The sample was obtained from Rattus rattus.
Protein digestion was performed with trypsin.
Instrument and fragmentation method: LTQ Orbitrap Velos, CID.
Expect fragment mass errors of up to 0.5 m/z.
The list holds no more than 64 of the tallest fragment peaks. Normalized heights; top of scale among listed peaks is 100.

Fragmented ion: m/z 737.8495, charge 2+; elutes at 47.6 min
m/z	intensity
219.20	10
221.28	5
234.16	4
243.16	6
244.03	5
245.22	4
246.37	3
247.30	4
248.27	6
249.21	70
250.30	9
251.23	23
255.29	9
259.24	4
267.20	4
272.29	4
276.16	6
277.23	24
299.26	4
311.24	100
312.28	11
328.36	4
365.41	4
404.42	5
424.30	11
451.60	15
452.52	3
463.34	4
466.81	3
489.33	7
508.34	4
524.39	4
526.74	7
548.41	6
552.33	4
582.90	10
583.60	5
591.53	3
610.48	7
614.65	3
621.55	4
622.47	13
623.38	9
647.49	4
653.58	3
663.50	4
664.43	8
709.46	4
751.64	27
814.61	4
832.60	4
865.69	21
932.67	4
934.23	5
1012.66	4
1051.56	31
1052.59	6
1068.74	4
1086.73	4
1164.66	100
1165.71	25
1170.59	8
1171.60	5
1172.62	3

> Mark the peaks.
{"311.24": "y2", "424.30": "y3", "524.39": "a2", "552.33": "b2", "610.48": "y4", "623.38": "b3", "751.64": "b4", "865.69": "b5", "1051.56": "b6", "1052.59": "b6 isotope", "1164.66": "b7", "1165.71": "b7 isotope"}

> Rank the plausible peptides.
(itraq8)-SC(cam)AQNWIYE
Match confidence: 99%

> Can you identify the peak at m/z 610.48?
The ion y4 gives the peak at m/z 610.48; it corresponds to the last 4 residues (WIYE), charge 1+.

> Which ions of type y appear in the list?
y2, y3 and y4.

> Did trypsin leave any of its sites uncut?
Zero.